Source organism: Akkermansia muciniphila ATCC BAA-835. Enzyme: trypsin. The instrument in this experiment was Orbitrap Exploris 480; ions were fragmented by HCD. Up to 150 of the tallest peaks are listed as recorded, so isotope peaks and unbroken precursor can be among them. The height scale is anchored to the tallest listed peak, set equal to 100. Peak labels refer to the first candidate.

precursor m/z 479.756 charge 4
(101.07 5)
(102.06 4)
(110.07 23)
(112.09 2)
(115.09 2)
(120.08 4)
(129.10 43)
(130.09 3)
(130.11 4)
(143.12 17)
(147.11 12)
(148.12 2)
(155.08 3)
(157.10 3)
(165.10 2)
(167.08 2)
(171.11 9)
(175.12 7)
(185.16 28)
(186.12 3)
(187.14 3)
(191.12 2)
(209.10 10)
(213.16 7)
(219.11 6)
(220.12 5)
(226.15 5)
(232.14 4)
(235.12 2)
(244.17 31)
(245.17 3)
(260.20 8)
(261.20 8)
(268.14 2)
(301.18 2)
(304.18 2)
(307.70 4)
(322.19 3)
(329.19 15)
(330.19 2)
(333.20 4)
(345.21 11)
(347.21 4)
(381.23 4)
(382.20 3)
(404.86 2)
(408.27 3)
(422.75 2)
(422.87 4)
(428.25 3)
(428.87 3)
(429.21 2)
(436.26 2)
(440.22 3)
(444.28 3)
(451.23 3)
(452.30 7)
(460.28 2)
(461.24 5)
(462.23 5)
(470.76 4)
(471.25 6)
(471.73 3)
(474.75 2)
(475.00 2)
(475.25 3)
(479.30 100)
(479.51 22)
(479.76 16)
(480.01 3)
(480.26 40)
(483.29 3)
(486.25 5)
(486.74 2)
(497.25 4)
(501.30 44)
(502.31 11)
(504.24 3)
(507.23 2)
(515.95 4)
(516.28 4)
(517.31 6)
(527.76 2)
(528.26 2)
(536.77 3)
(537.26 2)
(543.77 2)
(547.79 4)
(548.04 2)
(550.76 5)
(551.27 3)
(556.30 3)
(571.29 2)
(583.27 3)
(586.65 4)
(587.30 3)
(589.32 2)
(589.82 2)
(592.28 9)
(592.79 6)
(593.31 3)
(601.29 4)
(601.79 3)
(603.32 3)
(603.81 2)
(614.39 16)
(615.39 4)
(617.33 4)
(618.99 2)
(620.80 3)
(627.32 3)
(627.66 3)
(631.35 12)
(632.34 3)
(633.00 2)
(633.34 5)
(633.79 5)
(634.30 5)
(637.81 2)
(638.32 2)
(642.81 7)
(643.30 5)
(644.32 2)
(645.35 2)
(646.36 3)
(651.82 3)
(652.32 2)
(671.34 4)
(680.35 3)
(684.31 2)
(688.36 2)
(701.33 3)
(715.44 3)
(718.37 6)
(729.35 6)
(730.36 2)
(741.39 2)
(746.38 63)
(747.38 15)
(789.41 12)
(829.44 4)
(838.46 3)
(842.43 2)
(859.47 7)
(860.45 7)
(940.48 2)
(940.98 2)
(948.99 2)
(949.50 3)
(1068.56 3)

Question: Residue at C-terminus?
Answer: Lysine, K.

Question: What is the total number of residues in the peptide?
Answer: Residues: 18.

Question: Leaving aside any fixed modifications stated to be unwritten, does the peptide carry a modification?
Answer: No.

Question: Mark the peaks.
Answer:
* 147.11 = y1 +K
* 244.17 = y2 +P
* 345.21 = y3 +T
* 444.28 = y4 +V
* 501.30 = y5 +G
* 614.39 = y6 +L
* 307.70 = y6²⁺
* 715.44 = y7 +T
* 171.11 = b2 +GL
* 428.25 = b4 +KE
* 556.30 = b5 +Q
* 671.34 = b6 +D
* 486.25 = b9²⁺ +KGD
* 550.76 = b10²⁺ +E
* 601.29 = b11²⁺ +T
* 651.82 = b12²⁺ +T
* 129.10 = y1-H2O
* 130.09 = y1-NH3
* 226.15 = y2-H2O
* 483.29 = y5-H2O
* 592.28 = b11-H2O²⁺
* 642.81 = b12-H2O²⁺
* 143.12 = a2
* 475.25 = prec-H2O⁴⁺
* 429.21 = int. QDKG
* 101.07 = imm Q
* 102.06 = imm E
* 130.11 = y1-H2O isotope
* 148.12 = y1 isotope
* 245.17 = y2 isotope
* 486.74 = b9²⁺ isotope
* 502.31 = y5 isotope
* 551.27 = b10²⁺ isotope
* 592.79 = b11-H2O²⁺ isotope
* 601.79 = b11²⁺ isotope
* 615.39 = y6 isotope
* 643.30 = b12-H2O²⁺ isotope
* 652.32 = b12²⁺ isotope

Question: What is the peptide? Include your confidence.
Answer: GLKEQDKGDETTLGVTPK
Estimated confidence: 0.99